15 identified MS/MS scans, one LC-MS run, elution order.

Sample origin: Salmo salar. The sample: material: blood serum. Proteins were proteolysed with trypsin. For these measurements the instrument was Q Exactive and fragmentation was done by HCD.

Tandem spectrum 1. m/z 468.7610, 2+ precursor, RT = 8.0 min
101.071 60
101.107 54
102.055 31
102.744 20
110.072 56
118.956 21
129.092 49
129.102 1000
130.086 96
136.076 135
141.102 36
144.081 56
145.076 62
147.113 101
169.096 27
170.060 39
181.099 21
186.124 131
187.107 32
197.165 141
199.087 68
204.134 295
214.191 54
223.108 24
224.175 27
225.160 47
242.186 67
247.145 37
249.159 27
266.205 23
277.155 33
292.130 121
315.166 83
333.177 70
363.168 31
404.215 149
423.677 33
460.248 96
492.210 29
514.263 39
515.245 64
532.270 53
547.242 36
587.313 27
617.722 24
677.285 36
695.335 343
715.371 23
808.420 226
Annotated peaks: 101.071 imm(Q) | 101.107 a1 | 102.055 imm(E) | 129.102 y1-H2O | 130.086 y1-NH3 | 136.076 imm(Y) | 147.113 y1 | 186.124 y2-H2O | 187.107 y2-NH3 | 204.134 y2 | 214.191 a2 | 224.175 b2-H2O | 225.160 b2-NH3 | 242.186 b2 | 249.159 int LY-CO | 277.155 int LY | 292.130 int YQ | 315.166 y3-H2O | 333.177 y3 | 363.168 int YQA | 404.215 y4 | 460.248 precursor-NH3(2+) | 492.210 int YQAE | 514.263 y5-H2O | 515.245 y5-NH3 | 532.270 y5 | 587.313 b5-NH3 | 695.335 y6 | 715.371 b6-H2O | 808.420 y7
Call: KLYQAEGK
Estimated confidence: 0.99
Calculated monoisotopic mass: 935.5076 Da; Mass error: -0.2 ppm; From protein: Apolipoprotein B-100 (LOC106571178, A0A1S3M854); Protein positions: 441-448

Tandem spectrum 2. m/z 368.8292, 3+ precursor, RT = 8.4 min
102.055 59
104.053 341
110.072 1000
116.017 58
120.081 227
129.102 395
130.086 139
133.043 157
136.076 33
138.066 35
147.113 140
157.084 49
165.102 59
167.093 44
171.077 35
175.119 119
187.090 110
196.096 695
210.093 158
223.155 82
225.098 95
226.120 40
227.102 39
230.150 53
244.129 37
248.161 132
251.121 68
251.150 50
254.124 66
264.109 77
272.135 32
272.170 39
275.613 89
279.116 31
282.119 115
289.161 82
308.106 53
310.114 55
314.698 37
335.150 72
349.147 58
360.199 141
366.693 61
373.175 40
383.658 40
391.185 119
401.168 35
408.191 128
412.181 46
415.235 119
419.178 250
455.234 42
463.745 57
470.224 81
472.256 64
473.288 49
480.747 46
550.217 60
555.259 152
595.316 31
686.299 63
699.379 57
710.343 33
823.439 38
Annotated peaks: 104.053 imm(M) | 110.072 imm(H) | 120.081 imm(F) | 129.102 y1-H2O | 130.086 y1-NH3 | 133.043 imm(C(cam)) | 147.113 y1 | 210.093 b4(2+) | 225.098 b2 | 230.150 y2-H2O | 248.161 y2 | 251.121 int MF-CO | 254.124 a3 | 264.109 b3-H2O | 275.613 b5(2+) | 279.116 int MF | 282.119 b3 | 308.106 int FC[Carbamidomethyl] | 349.147 b6(2+) | 391.185 a4 | 401.168 b4-H2O | 408.191 y3 | 412.181 y6(2+) | 419.178 b4 | 550.217 b5 | 555.259 y4 | 686.299 y5
Call: HSGHMFC[Carbamidomethyl]TK
Estimated confidence: 0.99
Calculated monoisotopic mass: 1103.4641 Da; Mass error: +1.5 ppm

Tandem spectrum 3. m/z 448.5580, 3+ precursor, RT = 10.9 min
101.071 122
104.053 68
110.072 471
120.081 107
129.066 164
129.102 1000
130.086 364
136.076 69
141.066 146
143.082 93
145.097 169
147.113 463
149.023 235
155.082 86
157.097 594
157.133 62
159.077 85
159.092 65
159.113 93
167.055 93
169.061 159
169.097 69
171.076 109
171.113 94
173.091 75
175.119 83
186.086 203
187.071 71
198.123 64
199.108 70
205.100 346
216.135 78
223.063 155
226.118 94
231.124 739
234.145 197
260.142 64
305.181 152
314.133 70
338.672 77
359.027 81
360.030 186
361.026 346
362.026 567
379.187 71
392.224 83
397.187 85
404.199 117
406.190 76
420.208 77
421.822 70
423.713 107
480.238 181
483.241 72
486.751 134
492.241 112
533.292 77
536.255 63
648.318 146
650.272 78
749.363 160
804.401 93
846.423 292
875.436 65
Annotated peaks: 104.053 imm(M) | 110.072 imm(H) | 129.102 y1-H2O | 130.086 y1-NH3 | 147.113 y1 | 205.100 a2 | 216.135 y2-H2O | 234.145 y2 | 305.181 y3 | 314.133 int PTD | 397.187 b7-H2O(2+) | 406.190 b7(2+) | 420.208 y4 | 423.713 y8(2+) | 480.238 b4-H2O | 483.241 y9-H2O(2+) | 492.241 y9(2+) | 533.292 y5 | 648.318 y6 | 749.363 y7 | 846.423 y8
Call: TMKHPTDLDASK
Estimated confidence: 0.99
Calculated monoisotopic mass: 1342.6551 Da; Mass error: -2.2 ppm

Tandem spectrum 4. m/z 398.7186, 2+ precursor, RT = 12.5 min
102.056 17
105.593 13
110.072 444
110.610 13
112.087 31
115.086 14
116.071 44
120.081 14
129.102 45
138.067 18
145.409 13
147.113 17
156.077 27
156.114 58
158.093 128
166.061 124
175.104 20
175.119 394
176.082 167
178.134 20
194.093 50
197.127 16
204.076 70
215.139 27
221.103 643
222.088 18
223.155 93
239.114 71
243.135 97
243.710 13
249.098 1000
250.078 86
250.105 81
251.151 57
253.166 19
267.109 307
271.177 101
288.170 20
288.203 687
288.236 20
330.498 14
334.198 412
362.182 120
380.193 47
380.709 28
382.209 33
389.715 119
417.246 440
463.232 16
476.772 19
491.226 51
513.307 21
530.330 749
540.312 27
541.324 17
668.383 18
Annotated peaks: 102.056 imm(E) | 112.087 imm(R-NH3) | 158.093 y1-NH3 | 175.119 y1 | 271.177 y2-NH3 | 288.203 y2 | 362.182 b4-H2O | 380.193 b4 | 389.715 precursor-H2O(2+) | 417.246 y3 | 491.226 b5-H2O
Call: QPPGELR
Estimated confidence: 0.90
Calculated monoisotopic mass: 795.4239 Da; Mass error: -1.6 ppm; From protein: Histone-lysine N-methyltransferase, H3 lysine-79 specific (LOC106584426, A0A1S3PCB8); Protein positions: 1186-1192

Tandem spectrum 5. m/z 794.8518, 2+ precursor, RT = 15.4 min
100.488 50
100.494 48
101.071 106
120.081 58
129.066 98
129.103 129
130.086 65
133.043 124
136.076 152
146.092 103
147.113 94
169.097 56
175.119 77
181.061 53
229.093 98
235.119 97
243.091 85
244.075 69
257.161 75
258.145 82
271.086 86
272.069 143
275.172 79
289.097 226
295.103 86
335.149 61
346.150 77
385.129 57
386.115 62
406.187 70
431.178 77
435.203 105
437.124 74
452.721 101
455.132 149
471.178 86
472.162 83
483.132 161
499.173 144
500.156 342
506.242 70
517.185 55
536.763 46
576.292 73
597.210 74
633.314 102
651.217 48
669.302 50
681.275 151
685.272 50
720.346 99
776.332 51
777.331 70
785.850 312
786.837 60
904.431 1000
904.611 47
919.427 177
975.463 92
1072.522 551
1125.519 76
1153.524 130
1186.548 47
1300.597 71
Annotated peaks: 101.071 a1 | 133.043 imm(C(cam)) | 169.097 int PA | 175.119 y1 | 229.093 int NN | 271.086 b2-H2O | 272.069 b2-NH3 | 289.097 b2 | 335.149 y2 | 385.129 b3-H2O | 386.115 b3-NH3 | 406.187 y3 | 452.721 y9(2+) | 499.173 b4-H2O | 500.156 b4-NH3 | 517.185 b4 | 536.763 y11(2+) | 576.292 y5 | 597.210 b5-NH3 | 633.314 y6 | 685.272 b6 | 720.346 y7 | 785.850 precursor-H2O(2+) | 904.431 y9 | 975.463 y10 | 1072.522 y11 | 1300.597 y13
Call: QC[Carbamidomethyl]NNPAPSSGGIAC[Carbamidomethyl]R
Estimated confidence: 0.99
Calculated monoisotopic mass: 1587.6882 Da; Mass error: +0.5 ppm; From protein: Complement component C8 beta chain (c8b, A0A1S3R506); Protein positions: 1218-1232

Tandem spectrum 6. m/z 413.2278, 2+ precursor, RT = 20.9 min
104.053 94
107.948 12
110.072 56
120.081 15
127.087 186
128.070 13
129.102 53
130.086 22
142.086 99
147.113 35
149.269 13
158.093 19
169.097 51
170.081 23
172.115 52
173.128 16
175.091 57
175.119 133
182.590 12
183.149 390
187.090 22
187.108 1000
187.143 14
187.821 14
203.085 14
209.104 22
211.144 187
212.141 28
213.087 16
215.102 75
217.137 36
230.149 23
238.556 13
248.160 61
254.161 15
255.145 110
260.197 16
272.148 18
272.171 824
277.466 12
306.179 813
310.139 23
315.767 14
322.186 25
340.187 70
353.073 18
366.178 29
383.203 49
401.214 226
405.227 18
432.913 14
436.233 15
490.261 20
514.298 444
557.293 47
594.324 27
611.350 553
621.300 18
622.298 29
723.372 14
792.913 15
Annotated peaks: 158.093 y1-NH3 | 175.119 y1 | 183.149 int PL-CO | 187.108 a2 | 211.144 int PL | 215.102 b2 | 254.161 y2-H2O | 255.145 y2-NH3 | 272.171 y2 | 306.179 y5(2+) | 340.187 int PLE | 383.203 y3-H2O | 401.214 y3 | 514.298 y4 | 594.324 y5-NH3 | 611.350 y5
Call: DVPLEPR
Estimated confidence: 0.99
Calculated monoisotopic mass: 824.4392 Da; Mass error: +2.2 ppm; From protein: Antithrombin-III (antithrombin, Q9PTA8); Protein positions: 33-39

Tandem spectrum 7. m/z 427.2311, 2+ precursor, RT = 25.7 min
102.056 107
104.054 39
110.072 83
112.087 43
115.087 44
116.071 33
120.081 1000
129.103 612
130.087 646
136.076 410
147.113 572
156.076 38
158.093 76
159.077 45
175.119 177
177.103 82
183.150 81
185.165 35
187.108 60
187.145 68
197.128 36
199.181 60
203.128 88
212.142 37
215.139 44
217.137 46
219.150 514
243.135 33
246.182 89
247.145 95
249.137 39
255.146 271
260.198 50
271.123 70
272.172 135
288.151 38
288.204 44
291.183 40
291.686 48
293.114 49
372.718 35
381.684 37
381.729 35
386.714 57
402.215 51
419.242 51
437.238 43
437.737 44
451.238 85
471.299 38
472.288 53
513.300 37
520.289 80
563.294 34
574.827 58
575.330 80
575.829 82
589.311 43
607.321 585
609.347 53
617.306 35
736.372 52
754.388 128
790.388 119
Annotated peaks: 112.087 imm(R-NH3) | 120.081 imm(F) | 158.093 y1-NH3 | 175.119 y1 | 219.150 a2 | 247.145 b2 | 255.146 y2-NH3 | 272.172 y2 | 402.215 y3-NH3 | 419.242 y3 | 520.289 y4 | 589.311 y5-H2O | 607.321 y5 | 736.372 y6-H2O | 754.388 y6
Call: VFSTFPR
Estimated confidence: 0.99
Calculated monoisotopic mass: 852.4494 Da; Mass error: -2.0 ppm

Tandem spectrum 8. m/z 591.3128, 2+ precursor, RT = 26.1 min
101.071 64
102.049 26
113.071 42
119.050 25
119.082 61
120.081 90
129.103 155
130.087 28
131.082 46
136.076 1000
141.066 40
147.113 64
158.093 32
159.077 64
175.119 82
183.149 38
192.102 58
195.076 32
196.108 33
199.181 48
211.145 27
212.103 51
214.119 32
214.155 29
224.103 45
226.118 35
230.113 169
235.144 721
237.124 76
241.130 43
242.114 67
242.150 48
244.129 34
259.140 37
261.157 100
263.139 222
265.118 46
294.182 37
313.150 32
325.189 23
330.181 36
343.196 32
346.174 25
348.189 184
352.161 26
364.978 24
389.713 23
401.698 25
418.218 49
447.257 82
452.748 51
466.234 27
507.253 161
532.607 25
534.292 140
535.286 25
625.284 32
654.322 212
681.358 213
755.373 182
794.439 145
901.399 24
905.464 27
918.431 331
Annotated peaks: 101.071 imm(Q) | 120.081 imm(F) | 129.103 y1-H2O | 130.087 y1-NH3 | 131.082 a2 | 141.066 b2-H2O | 147.113 y1 | 159.077 b2 | 242.114 b3-H2O | 244.129 y2-NH3 | 261.157 y2 | 325.189 int TQL-H2O | 330.181 y3-H2O | 343.196 int TQL | 348.189 y3 | 447.257 y4 | 452.748 y8-H2O(2+) | 534.292 y5 | 681.358 y6 | 794.439 y7
Call: GTTQLFSVSNK
Estimated confidence: 0.99
Calculated monoisotopic mass: 1180.6088 Da; Mass error: +1.9 ppm; From protein: Apolipoprotein B-100 (apoba, A0A1S3SQ44); Protein positions: 910-920

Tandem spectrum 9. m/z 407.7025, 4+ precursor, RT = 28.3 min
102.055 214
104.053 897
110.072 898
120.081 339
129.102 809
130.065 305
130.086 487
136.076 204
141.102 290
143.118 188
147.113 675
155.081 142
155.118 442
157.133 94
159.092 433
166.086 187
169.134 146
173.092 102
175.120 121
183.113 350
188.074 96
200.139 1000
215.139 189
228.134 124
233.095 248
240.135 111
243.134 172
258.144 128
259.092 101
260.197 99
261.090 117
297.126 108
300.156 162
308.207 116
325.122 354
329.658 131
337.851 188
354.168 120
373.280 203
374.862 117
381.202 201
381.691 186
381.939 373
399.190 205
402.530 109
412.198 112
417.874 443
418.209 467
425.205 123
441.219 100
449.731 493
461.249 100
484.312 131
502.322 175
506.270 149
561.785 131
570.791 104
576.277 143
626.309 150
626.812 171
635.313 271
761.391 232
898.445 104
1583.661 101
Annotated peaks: 102.055 imm(E) | 104.053 imm(M) | 110.072 imm(H) | 129.102 y1-H2O | 130.086 y1-NH3 | 147.113 y1 | 159.092 imm(W) | 200.139 a2 | 215.139 int EI-CO | 228.134 b2 | 233.095 int ME-CO | 243.134 int EI | 258.144 y2-NH3 | 259.092 int EE | 261.090 int ME | 300.156 y7(3+) | 337.851 y8(3+) | 381.202 y6(2+) | 425.205 b7-H2O(2+) | 441.219 y7-NH3(2+) | 449.731 y7(2+) | 461.249 y3 | 506.270 y8(2+) | 561.785 y9-H2O(2+) | 570.791 y9(2+) | 576.277 y4 | 626.309 y10-H2O(2+) | 626.812 y10-H2O(2+) 13C | 635.313 y10(2+) | 761.391 y6 | 898.445 y7
Call: NLMEEIHGKDWQK
Estimated confidence: 0.99
Calculated monoisotopic mass: 1626.7824 Da; Mass error: -0.9 ppm; From protein: C3/C5 convertase (LOC106569366, A0ABM3CUK0); Protein positions: 395-407

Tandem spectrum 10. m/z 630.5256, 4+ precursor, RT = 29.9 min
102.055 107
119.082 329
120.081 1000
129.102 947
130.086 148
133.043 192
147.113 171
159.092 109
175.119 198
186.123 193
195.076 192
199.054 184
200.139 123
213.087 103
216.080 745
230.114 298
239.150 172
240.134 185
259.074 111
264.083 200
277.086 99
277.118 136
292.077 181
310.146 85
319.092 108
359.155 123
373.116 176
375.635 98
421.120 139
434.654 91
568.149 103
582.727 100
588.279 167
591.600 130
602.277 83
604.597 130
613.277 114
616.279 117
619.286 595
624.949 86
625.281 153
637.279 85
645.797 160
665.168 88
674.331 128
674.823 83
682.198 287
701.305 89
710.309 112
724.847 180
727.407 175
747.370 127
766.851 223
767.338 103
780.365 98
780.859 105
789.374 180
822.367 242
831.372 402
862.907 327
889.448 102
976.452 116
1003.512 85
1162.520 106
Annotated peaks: 102.055 imm(E) | 120.081 imm(F) | 129.102 y1-H2O | 130.086 y1-NH3 | 133.043 a1 | 147.113 y1 | 159.092 imm(W) | 264.083 a2 | 292.077 b2 | 310.146 y5(2+) | 421.120 b3 | 568.149 b4 | 619.286 y5 | 665.168 b5-NH3 | 674.331 y11(2+) | 682.198 b5 | 724.847 y12(2+) | 747.370 y6 | 780.365 y13-H2O(2+) | 780.859 y13-NH3(2+) | 789.374 y13(2+) | 862.907 y14(2+) | 976.452 y8 | 1162.520 y9
Call: C[Carbamidomethyl]MEM[Oxidation]NLFETGKWNDKPC[Carbamidomethyl]SQK
Estimated confidence: 0.99
Calculated monoisotopic mass: 2518.0749 Da; Mass error: -0.6 ppm; From protein: Lectin (LOC106597314, A0A1S3QVR5); Protein positions: 147-166

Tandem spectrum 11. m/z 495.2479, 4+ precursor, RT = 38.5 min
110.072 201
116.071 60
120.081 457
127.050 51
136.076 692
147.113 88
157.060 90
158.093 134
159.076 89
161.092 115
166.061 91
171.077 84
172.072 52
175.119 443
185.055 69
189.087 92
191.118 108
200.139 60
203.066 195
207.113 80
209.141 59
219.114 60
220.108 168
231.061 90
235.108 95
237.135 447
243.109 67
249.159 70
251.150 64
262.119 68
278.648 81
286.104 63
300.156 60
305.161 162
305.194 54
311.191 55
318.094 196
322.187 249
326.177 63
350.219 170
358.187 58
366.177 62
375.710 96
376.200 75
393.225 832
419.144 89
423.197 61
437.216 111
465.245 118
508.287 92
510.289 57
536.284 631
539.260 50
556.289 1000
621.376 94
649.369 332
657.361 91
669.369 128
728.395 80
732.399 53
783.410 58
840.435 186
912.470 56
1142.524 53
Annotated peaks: 110.072 imm(H) | 120.081 imm(F) | 136.076 imm(Y) | 158.093 y1-NH3 | 161.092 int TS-CO | 171.077 int TS-H2O | 172.072 int GN | 175.119 y1 | 185.055 int SD-H2O | 189.087 int TS | 191.118 int AF-CO | 203.066 int SD | 207.113 int YA-CO | 209.141 a2 | 219.114 int AF | 231.061 int DD | 235.108 int YA | 237.135 b2 | 243.109 int AGN | 251.150 int HL | 278.648 y4(2+) | 300.156 int LDA | 305.161 y2-NH3 | 318.094 int SDD | 322.187 y2 | 350.219 b3 | 366.177 int HLD | 375.710 b7(2+) | 376.200 y3-NH3 | 393.225 y3 | 419.144 int TSDD | 437.216 int HLDA | 465.245 b4 | 508.287 a5 | 536.284 b5 | 539.260 y4-NH3 | 556.289 y4 | 621.376 a6 | 649.369 b6 | 669.369 y5 | 732.399 b7-H2O | 783.410 y6 | 840.435 y7
Call: VHLDAITSDDAGNIYAFR
Estimated confidence: 0.99
Calculated monoisotopic mass: 1976.9592 Da; Mass error: +1.7 ppm; From protein: Hemopexin (hpxa, A0A1S3PQV6); Protein positions: 262-279

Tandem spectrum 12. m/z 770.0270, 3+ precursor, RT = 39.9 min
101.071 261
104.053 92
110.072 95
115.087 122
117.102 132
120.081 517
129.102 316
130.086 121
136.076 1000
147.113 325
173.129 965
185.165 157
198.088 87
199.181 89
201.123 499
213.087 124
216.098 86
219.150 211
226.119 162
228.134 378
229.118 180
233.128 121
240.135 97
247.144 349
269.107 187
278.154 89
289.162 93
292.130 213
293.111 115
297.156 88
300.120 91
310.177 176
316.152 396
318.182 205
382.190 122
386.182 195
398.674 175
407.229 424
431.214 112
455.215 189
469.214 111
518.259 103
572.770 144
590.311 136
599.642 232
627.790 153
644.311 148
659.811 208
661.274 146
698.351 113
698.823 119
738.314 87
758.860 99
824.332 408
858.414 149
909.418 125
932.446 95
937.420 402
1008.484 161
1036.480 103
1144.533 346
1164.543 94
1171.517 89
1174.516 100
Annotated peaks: 101.071 imm(Q) | 104.053 imm(M) | 120.081 imm(F) | 129.102 y1-H2O | 130.086 y1-NH3 | 136.076 imm(Y) | 147.113 y1 | 300.120 int PDS | 310.177 y2 | 386.182 b4 | 407.229 y3 | 469.214 b9(2+) | 518.259 y4-NH3 | 572.770 y9(2+) | 627.790 y10-H2O(2+) | 661.274 b7 | 698.351 y5 | 738.314 int PDSFYQ | 824.332 b8 | 932.446 y7 | 937.420 b9 | 1036.480 b10 | 1144.533 y9 | 1164.543 b11
Call: GGRDSGMYLVQPDSFYQPYK
Estimated confidence: 0.99
Calculated monoisotopic mass: 2307.0630 Da; Mass error: -1.7 ppm

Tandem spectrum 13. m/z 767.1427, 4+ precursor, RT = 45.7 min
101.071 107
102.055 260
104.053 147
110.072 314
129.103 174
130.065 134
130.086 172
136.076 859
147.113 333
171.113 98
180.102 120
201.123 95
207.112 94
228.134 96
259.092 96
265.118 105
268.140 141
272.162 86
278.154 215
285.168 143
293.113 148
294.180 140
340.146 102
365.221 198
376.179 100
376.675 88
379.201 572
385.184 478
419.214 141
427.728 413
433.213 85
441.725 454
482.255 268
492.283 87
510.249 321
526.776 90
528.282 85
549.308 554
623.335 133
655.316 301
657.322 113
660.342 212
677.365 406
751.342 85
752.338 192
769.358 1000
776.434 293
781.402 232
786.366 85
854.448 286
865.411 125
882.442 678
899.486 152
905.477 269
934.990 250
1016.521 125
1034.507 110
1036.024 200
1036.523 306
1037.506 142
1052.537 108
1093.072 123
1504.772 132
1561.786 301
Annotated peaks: 101.071 a1 | 102.055 imm(E) | 104.053 imm(M) | 110.072 imm(H) | 129.103 y1-H2O | 130.086 y1-NH3 | 136.076 imm(Y) | 147.113 y1 | 171.113 int IG | 228.134 int NI | 259.092 int EE | 265.118 int YE-CO | 268.140 b2-NH3 | 272.162 int GIT | 278.154 y2 | 285.168 b2 | 293.113 int YE | 294.180 int PPV | 340.146 int MAH | 365.221 int PPVA | 376.179 b7-H2O(2+) | 376.675 b7-NH3(2+) | 379.201 y3 | 385.184 b7(2+) | 433.213 b8-NH3(2+) | 441.725 b8(2+) | 492.283 y4 | 526.776 b10(2+) | 528.282 int PPVAY | 549.308 y5 | 655.316 b6 | 657.322 int PPVAYE | 660.342 y6-NH3 | 677.365 y6 | 751.342 b7-H2O | 752.338 b7-NH3 | 769.358 b7 | 776.434 y7 | 781.402 y14(2+) | 854.448 a8 | 865.411 b8-NH3 | 882.442 b8 | 899.486 b17(2+) | 905.477 y8 | 934.990 b18(2+) | 1016.521 b19(2+) | 1034.507 y9 | 1036.024 y19(2+) | 1036.523 y19(2+) 13C | 1052.537 b10 | 1504.772 b14 | 1561.786 y14
Call: QRPTGDNIIGIMAHPPVAYEEVQGITMK
Estimated confidence: 0.99
Calculated monoisotopic mass: 3064.5474 Da; Mass error: -1.9 ppm; From protein: Inter-alpha-trypsin inhibitor heavy chain H3 isoform X1 (LOC106565161, A0A1S3L906); Protein positions: 832-859

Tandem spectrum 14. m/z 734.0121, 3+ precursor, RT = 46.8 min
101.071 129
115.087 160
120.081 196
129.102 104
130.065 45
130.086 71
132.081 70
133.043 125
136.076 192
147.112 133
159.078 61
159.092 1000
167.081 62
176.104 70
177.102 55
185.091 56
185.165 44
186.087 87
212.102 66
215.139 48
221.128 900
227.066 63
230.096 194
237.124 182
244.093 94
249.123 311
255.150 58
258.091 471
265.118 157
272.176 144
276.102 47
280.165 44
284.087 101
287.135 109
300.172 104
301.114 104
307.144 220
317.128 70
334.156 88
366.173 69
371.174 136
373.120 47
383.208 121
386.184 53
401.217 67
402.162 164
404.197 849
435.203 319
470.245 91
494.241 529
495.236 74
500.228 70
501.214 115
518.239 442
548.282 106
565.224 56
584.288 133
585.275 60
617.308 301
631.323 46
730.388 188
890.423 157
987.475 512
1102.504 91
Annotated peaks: 101.071 imm(Q) | 120.081 imm(F) | 129.102 y1-H2O | 130.086 y1-NH3 | 133.043 imm(C(cam)) | 136.076 imm(Y) | 147.112 y1 | 159.078 int TG | 159.092 imm(W) | 186.087 int GQ | 212.102 int NP | 215.139 int LT | 221.128 a2 | 230.096 int PC[Carbamidomethyl]-CO | 237.124 int TY-CO | 244.093 int QD | 249.123 b2 | 258.091 int PC[Carbamidomethyl] | 265.118 int TY | 272.176 int WL-CO | 287.135 int TGQ | 300.172 int WL | 301.114 int GQD | 307.144 y2 | 334.156 int FW | 371.174 int PC[Carbamidomethyl]L | 373.120 int DPC[Carbamidomethyl] | 383.208 int WLT-H2O | 386.184 y3-H2O | 401.217 int WLT | 402.162 int TGQD | 404.197 y3 | 435.203 b3 | 470.245 int PC[Carbamidomethyl]LV | 494.241 y8(2+) | 500.228 y4-H2O | 501.214 y4-NH3 | 518.239 y4 | 548.282 b4 | 584.288 int PC[Carbamidomethyl]LVN | 617.308 y5 | 631.323 b5-H2O | 730.388 y6 | 890.423 y7 | 987.475 y8 | 1102.504 y9
Call: TFWLTYTGQDPC[Carbamidomethyl]LVNPC[Carbamidomethyl]K
Estimated confidence: 0.99
Calculated monoisotopic mass: 2199.0129 Da; Mass error: +0.7 ppm; From protein: Coagulation factor VIIi (f7i, A0ABM3D8P3); Protein positions: 76-93

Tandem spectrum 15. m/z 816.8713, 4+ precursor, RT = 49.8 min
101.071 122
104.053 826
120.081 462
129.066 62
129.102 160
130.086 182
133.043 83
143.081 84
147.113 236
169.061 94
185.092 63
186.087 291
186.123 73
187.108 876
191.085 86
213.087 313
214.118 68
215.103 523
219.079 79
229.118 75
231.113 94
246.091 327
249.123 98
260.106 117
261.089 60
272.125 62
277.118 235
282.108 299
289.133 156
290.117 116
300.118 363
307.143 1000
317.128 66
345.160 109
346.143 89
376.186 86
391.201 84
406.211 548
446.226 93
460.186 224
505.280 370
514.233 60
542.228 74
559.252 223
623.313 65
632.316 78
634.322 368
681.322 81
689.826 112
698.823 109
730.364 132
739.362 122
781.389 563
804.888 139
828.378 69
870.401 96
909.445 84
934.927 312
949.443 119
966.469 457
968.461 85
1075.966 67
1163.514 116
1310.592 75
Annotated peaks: 101.071 imm(Q) | 104.053 imm(M) | 120.081 imm(F) | 129.102 y1-H2O | 130.086 y1-NH3 | 133.043 imm(C(cam)) | 147.113 y1 | 185.092 int PD-CO | 186.087 int GQ | 186.123 int NV-CO | 187.108 a2 | 191.085 int SM-CO | 213.087 int PD | 214.118 int NV | 215.103 b2 | 219.079 int SM | 229.118 int EV | 246.091 int MN | 249.123 int FE-CO | 260.106 int VC[Carbamidomethyl] | 261.089 int ME | 277.118 int FE | 282.108 int PDS-H2O | 289.133 y2-H2O | 290.117 y2-NH3 | 300.118 int PDS | 307.143 y2 | 317.128 int MGQ | 345.160 int VMN | 346.143 b3 | 376.186 int FEV | 391.201 y6(2+) | 406.211 y3 | 446.226 y7-H2O(2+) | 460.186 b4 | 505.280 y4 | 542.228 b5-NH3 | 559.252 b5 | 634.322 y5 | 681.322 b12-NH3(2+) | 689.826 b12(2+) | 698.823 y12(2+) | 730.364 b13-H2O(2+) | 739.362 b13(2+) | 781.389 y6 | 804.888 b14(2+) | 870.401 b15(2+) | 909.445 y7 | 934.927 b16(2+) | 949.443 y8-NH3 | 966.469 y8 | 1075.966 b19-NH3(2+)
Call: DVMNVFPHISHTVMMEPDSMGQFEVVC[Carbamidomethyl]K
Estimated confidence: 0.99
Calculated monoisotopic mass: 3263.4582 Da; Mass error: -0.6 ppm; From protein: ferroxidase (cp, A0A1S3KL83); Protein positions: 727-754